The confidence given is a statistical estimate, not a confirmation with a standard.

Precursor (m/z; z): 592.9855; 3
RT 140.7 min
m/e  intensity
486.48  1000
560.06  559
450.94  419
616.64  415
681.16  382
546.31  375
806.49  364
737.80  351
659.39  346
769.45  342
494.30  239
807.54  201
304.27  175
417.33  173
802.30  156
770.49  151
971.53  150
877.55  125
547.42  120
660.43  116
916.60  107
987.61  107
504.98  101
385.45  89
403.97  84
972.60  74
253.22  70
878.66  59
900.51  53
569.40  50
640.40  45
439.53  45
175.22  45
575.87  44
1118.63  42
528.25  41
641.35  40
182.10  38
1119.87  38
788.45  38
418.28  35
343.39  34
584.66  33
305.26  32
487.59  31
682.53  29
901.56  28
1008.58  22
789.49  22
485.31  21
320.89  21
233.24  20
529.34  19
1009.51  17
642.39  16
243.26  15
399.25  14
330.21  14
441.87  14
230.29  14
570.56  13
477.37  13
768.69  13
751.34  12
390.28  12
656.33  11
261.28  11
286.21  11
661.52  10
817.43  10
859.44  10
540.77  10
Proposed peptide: [TMT6plex]-IPEAEMAFIELER (99%)
Calculated mass: 1775.9331 Da | Precursor mass error: +0.9 ppm | Share of listed intensity explained: 85% | Backbone bonds with an ion: 10 of 12 | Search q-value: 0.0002 | Neutral mass: 1775.935 Da
Identified fragments: 175.22: y1 | 304.27: y2 | 343.39: b1 | 385.45: b5++ | 403.97: y6++ | 417.33: y3 | 418.28: y3 M+1 | 439.53: y7++ | 450.94: b6++ | 486.48: b7++ | 504.98: y8++ | 528.25: y4-H2O | 529.34: y4-H2O M+1 | 546.31: y4 | 547.42: y4 M+1 | 560.06: b8++ | 616.64: b9++ | 640.40: b4 | 659.39: y5 | 660.43: y5 M+1 | 681.16: b10++ | 737.80: b11++ | 769.45: b5 | 770.49: b5 M+1 | 788.45: y6-H2O | 802.30: b12++ | 806.49: y6 | 807.54: y6 M+1 | 877.55: y7 | 878.66: y7 M+1 | 900.51: b6 | 901.56: b6 M+1 | 971.53: b7 | 972.60: b7 M+1 | 1008.58: y8 | 1009.51: y8 M+1 | 1118.63: b8

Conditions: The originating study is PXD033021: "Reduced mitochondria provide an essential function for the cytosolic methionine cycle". The origin of the sample is Paratrimastix pyriformis. The sample: material: cells; tmt channels: differential centrifugation subcellular fractions (LOPIT). Proteolysis: trypsin. MS2 spectra: CID, acquired on Orbitrap Fusion. MS2 resolution: low (0.5 m/z tolerance).